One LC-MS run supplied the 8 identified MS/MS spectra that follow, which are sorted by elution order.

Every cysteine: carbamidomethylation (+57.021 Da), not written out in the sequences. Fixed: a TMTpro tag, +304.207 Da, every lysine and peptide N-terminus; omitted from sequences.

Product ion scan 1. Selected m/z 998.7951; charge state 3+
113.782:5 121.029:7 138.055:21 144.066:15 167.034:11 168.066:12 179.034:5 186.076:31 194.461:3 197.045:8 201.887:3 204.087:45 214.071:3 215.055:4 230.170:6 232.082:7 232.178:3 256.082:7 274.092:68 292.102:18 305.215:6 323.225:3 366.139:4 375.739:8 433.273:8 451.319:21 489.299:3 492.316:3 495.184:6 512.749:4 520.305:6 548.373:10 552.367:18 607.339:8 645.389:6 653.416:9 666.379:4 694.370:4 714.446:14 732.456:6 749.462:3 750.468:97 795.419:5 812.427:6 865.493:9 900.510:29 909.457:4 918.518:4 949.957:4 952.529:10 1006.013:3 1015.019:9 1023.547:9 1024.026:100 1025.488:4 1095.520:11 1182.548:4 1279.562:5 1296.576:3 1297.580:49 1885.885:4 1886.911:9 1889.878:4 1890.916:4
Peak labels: y1 +K at 451.319 | y2 +T at 552.367 | y3 +T at 653.416 | y4 +P at 750.468 | y4(2+) at 375.739 | y5 +D at 865.493 | y6 +S at 952.529 | b2 +GA at 433.273 | b3 +S at 520.305 | b4 +S at 607.339 | b5 +S at 694.370 | b6 +T at 795.419 | b7 +N at 909.457 | b9 +DA at 1095.520 | b10 +S at 1182.548 | b11 +D at 1297.580 | y4-18 at 732.456 | b11-18 at 1279.562 | a3 at 492.316 | ox HexNAc fragment at 138.055 | ox HexNAc fragment at 144.066 | ox HexNAc-2H2O at 168.066 | ox HexNAc-H2O at 186.076 | ox HexNAc at 204.087 | ox NeuAc-H2O at 274.092 | ox NeuAc at 292.102 | ox HexHexNAc at 366.139 | Y0(2+) at 1024.026 | tag ion at 305.215
Putative IDs:
1. GASSSTNDASDPTTK and O-linked sugar of composition HexNAc1Hex1NeuAc2 (+947.323 Da), position not fixed by the fragments 90%
Neutral mass: 2993.363 Da

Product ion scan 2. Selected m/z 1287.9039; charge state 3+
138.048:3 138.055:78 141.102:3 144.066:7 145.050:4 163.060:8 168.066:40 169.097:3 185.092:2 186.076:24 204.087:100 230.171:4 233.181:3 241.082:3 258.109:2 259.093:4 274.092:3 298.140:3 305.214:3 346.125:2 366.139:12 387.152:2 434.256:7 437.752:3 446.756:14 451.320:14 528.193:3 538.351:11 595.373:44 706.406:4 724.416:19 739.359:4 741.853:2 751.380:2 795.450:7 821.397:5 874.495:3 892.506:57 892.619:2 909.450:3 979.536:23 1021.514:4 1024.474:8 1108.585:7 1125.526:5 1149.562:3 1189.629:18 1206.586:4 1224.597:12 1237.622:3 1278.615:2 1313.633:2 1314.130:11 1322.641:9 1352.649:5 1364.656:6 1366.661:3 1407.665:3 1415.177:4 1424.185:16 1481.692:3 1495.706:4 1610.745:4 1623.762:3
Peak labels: y1 +K at 451.320 | y2 +S at 538.351 | y3 +G at 595.373 | y4 +E at 724.416 | y5 +A at 795.450 | y6 +P at 892.506 | y6(2+) at 446.756 | y7 +S at 979.536 | y8 +E at 1108.585 | y9 +E at 1237.622 | y10 +E at 1366.661 | y11 +E at 1495.706 | y12 +Q at 1623.762 | b1 +E at 434.256 | b5 at 821.397 | b7 +TV at 1021.514 | b8 +Q at 1149.562 | b9 +E at 1278.615 | b10 +E at 1407.665 | y4-18 at 706.406 | y6-18 at 874.495 | y6-18(2+) at 437.752 | y11-18(2+) at 739.359 | ox HexNAc fragment at 138.055 | ox HexNAc fragment at 144.066 | ox HexNAc-2H2O at 168.066 | ox HexNAc-H2O at 186.076 | ox HexNAc at 204.087 | ox HexHexNAc at 366.139 | ox Hex2HexNAc at 528.193 | Y4(3+) at 1125.526 | Y0(2+) at 1322.641 | Y1(2+) at 1424.185 | int PA-28 at 141.102 | int PA at 169.097 | int SP at 185.092 | int EE-18 at 241.082 | int QE at 258.109 | int EE at 259.093 | int PAE at 298.140 | int EES at 346.125 | int QEE at 387.152 | tag ion at 305.214
Putative IDs:
1. EN[Glycan:HexNAc2Hex5]GTDTVQEEEESPAEGSK as its M+1 isotope 90%
Modifications: an N-glycan of composition HexNAc2Hex5 on N2
Matched intensity: 84%
Bonds covered: 14 of 18
Neutral mass: 3860.690 Da (M+1 peak)

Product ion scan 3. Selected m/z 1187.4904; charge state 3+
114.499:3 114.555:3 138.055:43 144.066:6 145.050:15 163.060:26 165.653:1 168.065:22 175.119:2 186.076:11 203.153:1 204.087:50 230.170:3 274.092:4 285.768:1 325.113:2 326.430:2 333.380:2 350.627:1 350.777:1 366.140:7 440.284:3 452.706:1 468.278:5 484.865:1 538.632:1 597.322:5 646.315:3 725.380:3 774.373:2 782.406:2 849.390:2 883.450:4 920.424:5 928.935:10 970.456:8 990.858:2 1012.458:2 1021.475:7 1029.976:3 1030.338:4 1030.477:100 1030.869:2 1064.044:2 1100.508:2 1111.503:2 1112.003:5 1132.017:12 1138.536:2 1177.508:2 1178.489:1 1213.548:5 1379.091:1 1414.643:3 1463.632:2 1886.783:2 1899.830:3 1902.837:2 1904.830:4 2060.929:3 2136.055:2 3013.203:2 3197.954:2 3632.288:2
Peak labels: y1 +R at 175.119 | b1 +Y at 468.278 | b2 +E at 597.322 | b3 +Q at 725.380 | b4 +G at 782.406 | b5 +T at 883.450 | b7 +GC at 1100.508 | b9 +WQ at 1414.643 | a1 at 440.284 | ox HexNAc fragment at 138.055 | ox HexNAc fragment at 144.066 | ox HexNAc-2H2O at 168.065 | ox HexNAc-H2O at 186.076 | ox HexNAc at 204.087 | ox HexHexNAc at 366.140 | Y0(2+) at 928.935 | Y1(2+) at 1030.477 | Y2(2+) at 1132.017
Putative IDs:
1. YEQGTGCWQGPN[Glycan:HexNAc2Hex8]R as its M+1 isotope 90%
Modifications: an N-glycan of composition HexNAc2Hex8 on N12
Matched intensity: 66%
Bonds covered: 8 of 12
Neutral mass: 3559.449 Da (M+1 peak)

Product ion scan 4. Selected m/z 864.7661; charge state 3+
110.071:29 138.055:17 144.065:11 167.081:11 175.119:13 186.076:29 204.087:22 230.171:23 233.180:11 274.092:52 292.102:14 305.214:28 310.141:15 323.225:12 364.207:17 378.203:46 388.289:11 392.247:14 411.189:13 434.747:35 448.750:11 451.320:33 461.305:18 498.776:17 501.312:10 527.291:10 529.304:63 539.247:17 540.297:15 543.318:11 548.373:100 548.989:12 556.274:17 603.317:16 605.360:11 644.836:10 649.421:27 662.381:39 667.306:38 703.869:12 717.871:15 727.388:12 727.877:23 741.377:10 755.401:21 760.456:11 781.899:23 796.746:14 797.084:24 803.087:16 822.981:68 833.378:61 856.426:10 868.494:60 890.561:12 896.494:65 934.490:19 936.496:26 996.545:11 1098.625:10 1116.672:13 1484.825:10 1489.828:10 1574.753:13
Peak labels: y1 +K at 451.320 | y2 +P at 548.373 | y3 +T at 649.421 | y5 +LQ at 890.561 | y7 +PE at 1116.672 | b1 +S at 392.247 | b2 +H at 529.304 | b4 +PE at 755.401 | b4(2+) at 378.203 | b5 +L at 868.494 | b5(2+) at 434.747 | b6 +Q at 996.545 | b6(2+) at 498.776 | y4-17 at 760.456 | b7-18(2+) at 540.297 | a2 at 501.312 | ox HexNAc fragment at 138.055 | ox HexNAc fragment at 144.065 | ox HexNAc-H2O at 186.076 | ox HexNAc at 204.087 | ox NeuAc-H2O at 274.092 | ox NeuAc at 292.102 | Y0(3+) at 548.989 | Y0(2+) at 822.981 | Imm-H at 110.071 | tag ion at 305.214
Putative IDs:
1. SHPELQTPK and O-linked sugar of composition HexNAc1Hex1NeuAc2 (+947.323 Da), position not fixed by the fragments 90%
Neutral mass: 2591.276 Da

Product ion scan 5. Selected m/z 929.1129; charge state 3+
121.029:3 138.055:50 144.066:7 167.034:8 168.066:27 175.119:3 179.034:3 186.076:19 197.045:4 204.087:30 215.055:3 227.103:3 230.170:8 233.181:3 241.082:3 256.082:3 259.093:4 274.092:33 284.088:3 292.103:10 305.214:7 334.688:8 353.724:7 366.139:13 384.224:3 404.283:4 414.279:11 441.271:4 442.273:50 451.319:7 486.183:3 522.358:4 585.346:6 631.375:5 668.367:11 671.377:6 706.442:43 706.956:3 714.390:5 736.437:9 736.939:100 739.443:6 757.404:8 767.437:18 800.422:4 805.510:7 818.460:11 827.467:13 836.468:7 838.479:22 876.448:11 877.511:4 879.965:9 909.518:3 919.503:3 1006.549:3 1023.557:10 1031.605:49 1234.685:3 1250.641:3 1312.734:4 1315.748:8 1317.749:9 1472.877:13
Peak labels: y1 +K at 451.319 | y2 +A at 522.358 | y4 +PS at 706.442 | y4(2+) at 353.724 | y5 +V at 805.510 | y7 +PE at 1031.605 | b1 +H at 442.273 | b3 +PE at 668.367 | b3(2+) at 334.688 | b4 +V at 767.437 | b4(2+) at 384.224 | a1 at 414.279 | a4 at 739.443 | ox HexNAc fragment at 138.055 | ox HexNAc fragment at 144.066 | ox HexNAc-2H2O at 168.066 | ox HexNAc-H2O at 186.076 | ox HexNAc at 204.087 | ox NeuAc-H2O at 274.092 | ox NeuAc at 292.103 | ox HexHexNAc at 366.139 | Y0(2+) at 736.939 | Y1(2+) at 838.479 | Y0 at 1472.877 | int PE at 227.103 | tag ion at 305.214
Putative IDs:
1. HPEVPS[Glycan:O-HexNAc2Hex2NeuAc2]AK 90%
Modifications: O-linked sugar of composition HexNAc2Hex2NeuAc2 on S6
Matched intensity: 73%
Bonds covered: 5 of 7
Neutral mass: 2784.317 Da

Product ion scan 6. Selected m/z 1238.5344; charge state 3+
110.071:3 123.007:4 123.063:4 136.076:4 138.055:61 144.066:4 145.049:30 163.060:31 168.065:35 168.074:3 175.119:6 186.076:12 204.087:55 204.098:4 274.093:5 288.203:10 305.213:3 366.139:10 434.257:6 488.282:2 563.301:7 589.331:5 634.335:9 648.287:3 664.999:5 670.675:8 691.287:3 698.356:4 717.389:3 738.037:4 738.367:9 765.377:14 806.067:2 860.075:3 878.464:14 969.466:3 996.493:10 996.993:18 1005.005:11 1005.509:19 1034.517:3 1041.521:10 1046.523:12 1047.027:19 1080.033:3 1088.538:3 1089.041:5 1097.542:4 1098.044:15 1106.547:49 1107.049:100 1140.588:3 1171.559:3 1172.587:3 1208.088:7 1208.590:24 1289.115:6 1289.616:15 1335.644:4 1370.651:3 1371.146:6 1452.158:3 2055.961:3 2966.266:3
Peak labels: y1 +R at 175.119 | y2 +L at 288.203 | y4 +AE at 488.282 | y5 +T at 589.331 | y6 +Q at 717.389 | b1 +E at 434.257 | b2 +E at 563.301 | b3 +A at 634.335 | b4 +M at 765.377 | b5 +L at 878.464 | b6 +Y at 1041.521 | ox HexNAc fragment at 138.055 | ox HexNAc fragment at 144.066 | ox HexNAc-2H2O at 168.065 | ox HexNAc-H2O at 186.076 | ox HexNAc at 204.087 | ox HexHexNAc at 366.139 | Y1(3+) at 738.037 | Y0(2+) at 1005.005 | Y1(2+) at 1106.547 | Y2(2+) at 1208.088 | Y3(2+) at 1289.115 | Imm-H at 110.071 | Imm-Y at 136.076 | tag ion at 305.213 | Y1(3+) M+1 at 738.367 | Y0(2+) M+1 at 1005.509 | Y1(2+) M+1 at 1107.049 | Y3(2+) M+1 at 1289.616
Putative IDs:
1. EEAMLYHNQTAELR, glycosylated (about 1703 Da of glycan, composition uncertain), taking the precursor as the M+2 isotope peak 90%
Neutral mass: 3712.581 Da

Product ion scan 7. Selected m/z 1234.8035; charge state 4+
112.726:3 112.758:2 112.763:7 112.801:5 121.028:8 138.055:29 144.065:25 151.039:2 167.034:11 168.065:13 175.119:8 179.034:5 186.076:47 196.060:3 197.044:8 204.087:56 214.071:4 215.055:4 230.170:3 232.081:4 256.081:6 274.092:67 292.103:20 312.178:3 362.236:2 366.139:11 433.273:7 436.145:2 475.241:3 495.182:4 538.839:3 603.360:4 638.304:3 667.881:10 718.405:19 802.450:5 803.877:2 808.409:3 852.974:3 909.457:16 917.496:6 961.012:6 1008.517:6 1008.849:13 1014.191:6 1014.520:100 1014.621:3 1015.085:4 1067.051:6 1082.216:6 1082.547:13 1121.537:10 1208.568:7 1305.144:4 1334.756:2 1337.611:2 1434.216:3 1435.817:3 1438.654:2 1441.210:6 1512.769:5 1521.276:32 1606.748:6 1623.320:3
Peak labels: y1 +R at 175.119 | y2 +H at 312.178 | y3 +Y at 475.241 | y4 +Y at 638.304 | y6 +GL at 808.409 | y7 +T at 909.457 | y9 +PD at 1121.537 | y10 +S at 1208.568 | y11 +E at 1337.611 | y12 +T at 1438.654 | y14 +PA at 1606.748 | y14(2+) at 803.877 | y20(2+) at 1305.144 | b1 +G at 362.236 | b2 +A at 433.273 | b5(2+) +PNK at 538.839 | b6(2+) +E at 603.360 | b7 +E at 1334.756 | b7(2+) at 667.881 | b8(2+) +T at 718.405 | b10(2+) +PA at 802.450 | b11(2+) +T at 852.974 | b12(2+) +E at 917.496 | b13(2+) +S at 961.012 | b15(2+) +PD at 1067.051 | b21(2+) at 1434.216 | ox HexNAc fragment at 138.055 | ox HexNAc fragment at 144.065 | ox HexNAc-2H2O at 168.065 | ox HexNAc-H2O at 186.076 | ox HexNAc at 204.087 | ox NeuAc-H2O at 274.092 | ox NeuAc at 292.103 | ox HexHexNAc at 366.139 | Y0(3+) at 1014.520 | Y1(3+) at 1082.216 | Y0(2+) at 1521.276 | Y1(3+) M+1 at 1082.547
Putative IDs:
1. GAPNKEETPATESPDTGLYYHR with O-linked sugar of composition HexNAc2Hex2NeuAc4 (+1894.646 Da) (unlocalised) 90%
Neutral mass: 4935.185 Da

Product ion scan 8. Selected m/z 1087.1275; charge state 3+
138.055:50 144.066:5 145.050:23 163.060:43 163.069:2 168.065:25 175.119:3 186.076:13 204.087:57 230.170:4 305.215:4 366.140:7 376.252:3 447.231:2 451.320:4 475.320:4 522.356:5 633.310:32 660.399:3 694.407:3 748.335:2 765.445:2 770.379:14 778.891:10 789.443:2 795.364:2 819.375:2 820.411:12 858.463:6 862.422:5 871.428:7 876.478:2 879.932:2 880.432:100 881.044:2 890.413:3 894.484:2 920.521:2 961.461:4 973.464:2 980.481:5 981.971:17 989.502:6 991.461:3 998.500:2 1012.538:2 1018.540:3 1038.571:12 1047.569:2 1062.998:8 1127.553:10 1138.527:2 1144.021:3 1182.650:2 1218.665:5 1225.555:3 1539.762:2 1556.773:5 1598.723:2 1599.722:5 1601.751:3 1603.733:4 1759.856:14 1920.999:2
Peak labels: y1 +R at 175.119 | y4 +GQS at 447.231 | y5 +W at 633.310 | y6 +D at 748.335 | y7 +A at 819.375 | y8 +A at 890.413 | y9 +T at 991.461 | y10 +F at 1138.527 | ox HexNAc fragment at 138.055 | ox HexNAc fragment at 144.066 | ox HexNAc-2H2O at 168.065 | ox HexNAc-H2O at 186.076 | ox HexNAc at 204.087 | ox HexHexNAc at 366.140 | Y0(2+) at 778.891 | Y1(2+) at 880.432 | Y2(2+) at 981.971 | Y3(2+) at 1062.998 | Y4(2+) at 1144.021 | Y0 at 1556.773 | Y1 at 1759.856 | tag ion at 305.215
Putative IDs:
1. N[Glycan:HexNAc2Hex8]FTAADWGQSR 90%
Modifications: an N-glycan of composition HexNAc2Hex8 on N1
Matched intensity: 61%
Bonds covered: 8 of 10
Neutral mass: 3258.361 Da

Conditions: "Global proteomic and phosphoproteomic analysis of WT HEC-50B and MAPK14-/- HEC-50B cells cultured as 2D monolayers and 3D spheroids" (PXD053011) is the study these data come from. Sample source (organism): Homo sapiens. The study asks how 3D spheroid culture, which mimics malignant peritoneal effusion, changes the proteome and phosphoproteome of high grade endometrial carcinoma cells, and whether the kinase MAPK14 (p38a) is needed for these changes. Wild type and MAPK14 knockout HEC-50B cells were grown as 2D monolayers or 3D spheroids for 12 days in biological triplicate, then TMTpro 16plex labelled and pooled. These runs are the phosphopeptide-enriched fractions of the pooled plex. CSK lysis, reduction/alkylation, LysC/trypsin digestion, TMTpro 16plex labelling, pooling, high pH reversed-phase fractionation, Fe-NTA phosphopeptide enrichment; nanoLC on Aurora C18, 100 min gradient, Orbitrap Exploris 480 turboTMTpro, HCD. Recorded for this sample: strain: HEC-50B; material: cells; time: 12 days culture; extract: phosphopeptides (Fe-NTA enrichment); mixed conditions: wild type and MAPK14 knockout, 2D monolayer and 3D spheroid; fraction: 2. The proteins were cleaved with trypsin. Mass spectrometer: Orbitrap Exploris 480. Fragmentation method: HCD.